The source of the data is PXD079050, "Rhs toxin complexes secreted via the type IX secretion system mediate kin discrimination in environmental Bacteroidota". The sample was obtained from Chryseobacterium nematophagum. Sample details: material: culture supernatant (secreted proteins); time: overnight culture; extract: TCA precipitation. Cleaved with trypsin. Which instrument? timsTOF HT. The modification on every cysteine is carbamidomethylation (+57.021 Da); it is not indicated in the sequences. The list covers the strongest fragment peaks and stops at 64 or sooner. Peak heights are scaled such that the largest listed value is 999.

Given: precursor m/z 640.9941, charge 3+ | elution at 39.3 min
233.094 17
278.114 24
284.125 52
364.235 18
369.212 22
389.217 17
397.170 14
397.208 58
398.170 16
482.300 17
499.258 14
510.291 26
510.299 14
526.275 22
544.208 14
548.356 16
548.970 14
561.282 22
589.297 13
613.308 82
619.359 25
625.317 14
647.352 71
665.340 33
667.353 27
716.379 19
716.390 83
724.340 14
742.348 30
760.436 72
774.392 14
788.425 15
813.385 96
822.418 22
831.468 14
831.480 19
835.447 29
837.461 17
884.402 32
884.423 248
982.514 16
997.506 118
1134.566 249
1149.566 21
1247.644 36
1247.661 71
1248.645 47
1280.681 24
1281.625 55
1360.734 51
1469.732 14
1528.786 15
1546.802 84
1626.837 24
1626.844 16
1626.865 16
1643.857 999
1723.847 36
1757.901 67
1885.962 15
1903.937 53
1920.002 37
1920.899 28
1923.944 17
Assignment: YNPDAIIHLAAESHVDR
Reliability: 99%
Chemical formula: C84H129N25O27; Calculated mass: 1919.9490 Da; Precursor mass error: +6.0 ppm; Share of listed intensity explained: 74%; Backbone bonds with an ion: 14 of 16; Protein match: dTDP-glucose 4,6-dehydratase (rfbB, A0A3M7LFV1); Position in protein: 74-90; Measured neutral mass: 1919.960 Da; Stretches of unproven order: V15-R17
Explained peaks: 278.114: b2; 284.125: internal PDA; 364.235: internal IIH; 389.217: y3; 397.208: internal PDAI; 398.170: internal NPDA; 499.258: y9++; 510.291: internal PDAII; 526.275: y4; 544.208: b5-NH3; 613.308: y5; 647.352: internal PDAIIH; 716.390: y13++; 724.340: y6-H2O; 742.348: y6; 813.385: y7; 884.423: y8; 997.506: y9; 1134.566: y10; 1247.644: y11; 1248.645: y11 isotope; 1360.734: y12; 1528.786: y14-H2O; 1546.802: y14; 1626.837: y15-NH3; 1643.857: y15; 1757.901: y16